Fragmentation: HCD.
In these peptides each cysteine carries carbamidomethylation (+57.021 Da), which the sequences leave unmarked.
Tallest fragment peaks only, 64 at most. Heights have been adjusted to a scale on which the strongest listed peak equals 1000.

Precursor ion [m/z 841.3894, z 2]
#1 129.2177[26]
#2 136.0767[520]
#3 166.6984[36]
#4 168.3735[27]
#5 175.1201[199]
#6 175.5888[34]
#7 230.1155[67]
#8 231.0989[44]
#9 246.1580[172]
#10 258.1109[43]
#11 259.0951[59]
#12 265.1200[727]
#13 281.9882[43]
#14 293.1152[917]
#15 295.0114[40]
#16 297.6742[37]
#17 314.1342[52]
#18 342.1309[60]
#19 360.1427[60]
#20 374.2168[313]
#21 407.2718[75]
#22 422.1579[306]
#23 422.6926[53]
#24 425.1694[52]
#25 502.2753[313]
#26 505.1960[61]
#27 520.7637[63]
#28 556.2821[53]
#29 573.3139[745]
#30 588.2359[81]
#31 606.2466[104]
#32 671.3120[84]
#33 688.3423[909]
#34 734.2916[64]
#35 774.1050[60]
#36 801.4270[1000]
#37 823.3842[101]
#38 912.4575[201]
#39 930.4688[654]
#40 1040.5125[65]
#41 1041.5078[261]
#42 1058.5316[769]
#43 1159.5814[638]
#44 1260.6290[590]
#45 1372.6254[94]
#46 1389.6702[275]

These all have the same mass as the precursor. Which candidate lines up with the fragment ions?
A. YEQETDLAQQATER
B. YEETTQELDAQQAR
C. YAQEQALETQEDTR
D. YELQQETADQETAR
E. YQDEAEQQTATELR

YEETTQELDAQQAR, choice B. Matching b and y ions: 3 for A, 14 for B, 1 for C, 4 for D and 1 for E.

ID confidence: 0.90
Annotated peaks:
y7 801.4270
b2 293.1152
y6 688.3423
y9 1058.5316
y5 573.3139
a2 265.1200
y8 930.4688
y10 1159.5814
y11 1260.6290
Y immonium 136.0767
y4 502.2753
y3 374.2168
b3 422.1579
y12 1389.6702
y9-NH3 1041.5078
y8-H2O 912.4575
y1 175.1201
y2 246.1580
b5-H2O 606.2466
y6-NH3 671.3120
int(TQ) 230.1155
y9-H2O 1040.5125
y9-H2O++ 520.7637
b4-H2O 505.1960
int(EET-H2O) 342.1309
int(EET) 360.1427
int(EE) 259.0951
y5-NH3 556.2821
int(ET) 231.0989
int(QE) 258.1109